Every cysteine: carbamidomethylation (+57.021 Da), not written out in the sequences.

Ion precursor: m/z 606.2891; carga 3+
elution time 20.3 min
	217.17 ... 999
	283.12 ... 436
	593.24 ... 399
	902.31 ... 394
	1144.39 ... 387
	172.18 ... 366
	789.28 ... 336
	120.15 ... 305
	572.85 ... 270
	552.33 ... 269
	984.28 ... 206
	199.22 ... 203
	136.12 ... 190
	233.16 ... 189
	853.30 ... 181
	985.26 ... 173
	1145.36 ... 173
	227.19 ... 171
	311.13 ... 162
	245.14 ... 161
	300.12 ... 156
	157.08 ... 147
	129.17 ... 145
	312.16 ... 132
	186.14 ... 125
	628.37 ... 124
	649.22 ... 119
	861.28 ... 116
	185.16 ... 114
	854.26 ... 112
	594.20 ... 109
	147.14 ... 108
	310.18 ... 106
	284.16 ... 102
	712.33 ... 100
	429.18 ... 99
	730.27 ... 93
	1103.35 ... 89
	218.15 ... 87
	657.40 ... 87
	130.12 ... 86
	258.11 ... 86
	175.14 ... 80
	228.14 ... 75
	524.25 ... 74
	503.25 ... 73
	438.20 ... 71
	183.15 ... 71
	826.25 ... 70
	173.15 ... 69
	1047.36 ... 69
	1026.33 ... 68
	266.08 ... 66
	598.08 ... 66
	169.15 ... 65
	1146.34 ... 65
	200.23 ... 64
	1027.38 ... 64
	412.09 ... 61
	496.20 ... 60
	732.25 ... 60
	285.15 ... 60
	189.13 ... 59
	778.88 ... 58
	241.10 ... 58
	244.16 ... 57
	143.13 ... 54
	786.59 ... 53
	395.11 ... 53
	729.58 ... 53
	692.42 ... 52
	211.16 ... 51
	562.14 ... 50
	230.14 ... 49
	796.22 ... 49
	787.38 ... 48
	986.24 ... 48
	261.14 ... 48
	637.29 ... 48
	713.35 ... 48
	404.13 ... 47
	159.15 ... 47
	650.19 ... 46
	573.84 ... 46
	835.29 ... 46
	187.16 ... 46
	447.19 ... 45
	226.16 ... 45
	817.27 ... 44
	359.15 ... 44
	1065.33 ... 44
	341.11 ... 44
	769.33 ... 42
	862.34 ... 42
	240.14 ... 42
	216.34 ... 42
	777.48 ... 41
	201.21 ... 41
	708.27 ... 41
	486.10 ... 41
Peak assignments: 147.14 (y1 +K), 310.18 (y2 +Y), 496.20 (y3 +W), 593.24 (y4 +P), 730.27 (y5 +H), 861.28 (y6 +M), 1047.36 (y8 +SV), 524.25 (y8++), 1144.39 (y9 +P), 572.85 (y9++), 637.29 (y10++ +E), 245.14 (b2 +MI), 359.15 (b3 +N), 429.18 (b8++), 712.33 (y5-H2O), 628.37 (y10-H2O++), 227.19 (b2-H2O), 341.11 (b3-H2O), 217.17 (a2), 136.12 (immonium Y), 159.15 (immonium W), 594.20 (y4 isotope), 862.34 (y6 isotope), 1145.36 (y9 isotope)
Assignment: MINGQEPSVMHPWYK
Conf.: high
Could also be: none
Cleavages seen: 12 of 14; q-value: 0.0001; Protein match: DNA topoisomerase 2 (Top2, P15348); Protein's organism: Drosophila melanogaster; Measured neutral mass: 1815.845 Da; Order not shown by the fragments: M1-I2, G4-Q5

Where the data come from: Species listed for the study: Drosophila melanogaster and Homo sapiens. The sample: strain: S2. Protein cleavage by trypsin. The mass spectrometer was Orbitrap Fusion. MS2 resolution: low (0.5 m/z tolerance).